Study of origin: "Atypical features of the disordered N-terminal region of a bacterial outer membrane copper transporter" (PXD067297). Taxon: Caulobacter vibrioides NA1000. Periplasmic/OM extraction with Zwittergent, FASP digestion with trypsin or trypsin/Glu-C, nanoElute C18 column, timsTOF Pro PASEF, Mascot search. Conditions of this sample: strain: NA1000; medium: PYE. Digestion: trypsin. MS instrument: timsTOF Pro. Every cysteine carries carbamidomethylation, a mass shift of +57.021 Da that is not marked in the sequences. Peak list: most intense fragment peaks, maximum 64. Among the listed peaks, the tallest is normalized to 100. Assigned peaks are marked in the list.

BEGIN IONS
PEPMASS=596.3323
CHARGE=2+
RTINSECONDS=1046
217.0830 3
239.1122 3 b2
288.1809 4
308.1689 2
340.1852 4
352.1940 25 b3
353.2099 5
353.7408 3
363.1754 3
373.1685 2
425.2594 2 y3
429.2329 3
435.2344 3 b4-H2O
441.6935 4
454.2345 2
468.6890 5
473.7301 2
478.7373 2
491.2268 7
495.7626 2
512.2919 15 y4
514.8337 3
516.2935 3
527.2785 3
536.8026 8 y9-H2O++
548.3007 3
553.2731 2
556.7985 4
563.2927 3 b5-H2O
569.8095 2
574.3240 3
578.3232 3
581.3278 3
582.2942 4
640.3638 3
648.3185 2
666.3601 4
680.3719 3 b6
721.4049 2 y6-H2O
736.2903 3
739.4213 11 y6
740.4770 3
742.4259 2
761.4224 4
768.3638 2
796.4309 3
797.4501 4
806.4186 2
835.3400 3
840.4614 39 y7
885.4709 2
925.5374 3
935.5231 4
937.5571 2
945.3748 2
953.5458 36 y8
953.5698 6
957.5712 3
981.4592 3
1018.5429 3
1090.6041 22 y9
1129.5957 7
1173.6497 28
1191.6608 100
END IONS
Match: THLTQVSHLR
Est. probability: 99%
Modifications: none; Mass error: -1.6 ppm; Precursor neutral mass: 1190.650 Da; Cleavage: one end was not made by the enzyme